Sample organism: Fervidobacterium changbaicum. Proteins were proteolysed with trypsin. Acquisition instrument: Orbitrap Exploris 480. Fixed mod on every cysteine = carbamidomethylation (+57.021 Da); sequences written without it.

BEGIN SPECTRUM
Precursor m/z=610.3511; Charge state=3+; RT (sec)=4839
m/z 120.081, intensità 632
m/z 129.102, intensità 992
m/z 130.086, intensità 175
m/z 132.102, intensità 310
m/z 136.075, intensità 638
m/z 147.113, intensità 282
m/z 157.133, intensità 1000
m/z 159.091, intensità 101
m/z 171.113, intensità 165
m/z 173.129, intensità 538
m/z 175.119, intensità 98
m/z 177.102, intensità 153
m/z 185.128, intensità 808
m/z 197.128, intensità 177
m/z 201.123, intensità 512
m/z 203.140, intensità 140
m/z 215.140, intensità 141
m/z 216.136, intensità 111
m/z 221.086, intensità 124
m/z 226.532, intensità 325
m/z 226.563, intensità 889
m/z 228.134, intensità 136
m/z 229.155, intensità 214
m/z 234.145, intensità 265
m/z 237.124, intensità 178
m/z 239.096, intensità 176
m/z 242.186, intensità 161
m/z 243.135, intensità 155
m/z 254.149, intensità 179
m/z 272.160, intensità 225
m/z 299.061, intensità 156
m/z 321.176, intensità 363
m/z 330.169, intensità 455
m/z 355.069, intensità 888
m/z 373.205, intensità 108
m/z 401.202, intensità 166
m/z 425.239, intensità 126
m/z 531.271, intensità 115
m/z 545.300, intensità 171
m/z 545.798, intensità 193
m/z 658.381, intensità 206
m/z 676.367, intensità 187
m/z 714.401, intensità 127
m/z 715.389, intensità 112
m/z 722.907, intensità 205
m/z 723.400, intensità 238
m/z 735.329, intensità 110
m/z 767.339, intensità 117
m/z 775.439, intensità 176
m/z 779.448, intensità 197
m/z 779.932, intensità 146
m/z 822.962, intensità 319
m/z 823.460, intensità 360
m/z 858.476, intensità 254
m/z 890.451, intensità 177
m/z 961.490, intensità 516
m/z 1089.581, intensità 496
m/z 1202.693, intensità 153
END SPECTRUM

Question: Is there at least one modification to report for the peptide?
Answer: Modifications to report: none.

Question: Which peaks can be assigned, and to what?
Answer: 147.113 y1 +K | 234.145 y2 +S | 321.176 y3 +S | 676.367 y6 +QNL | 775.439 y7 +V | 890.451 y8 +D | 961.490 y9 +A | 1089.581 y10 +K | 545.300 y10²⁺ | 1202.693 y11 +L | 658.381 y12²⁺ +L | 722.907 y13²⁺ +E | 779.448 y14²⁺ +L | 822.962 y15²⁺ +S | 858.476 y16²⁺ +A | 185.128 b2 +LA | 272.160 b3 +S | 129.102 y1-H2O | 130.086 y1-NH3 | 216.136 y2-H2O | 531.271 y5-NH3 | 330.169 y6-NH3²⁺ | 714.401 y13-NH3²⁺ | 254.149 b3-H2O | 157.133 a2 | 173.129 SL-CO internal | 201.123 SL internal | 215.140 LE-CO internal | 228.134 VQ internal | 242.186 LK internal | 243.135 LE internal | 401.202 ASLE internal | 545.798 y10²⁺+i | 823.460 y15²⁺+i

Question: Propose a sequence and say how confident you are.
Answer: LASLELLKADVQNLSSK
P(correct): 99%
Alternatives: -

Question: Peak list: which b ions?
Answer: b2 and b3.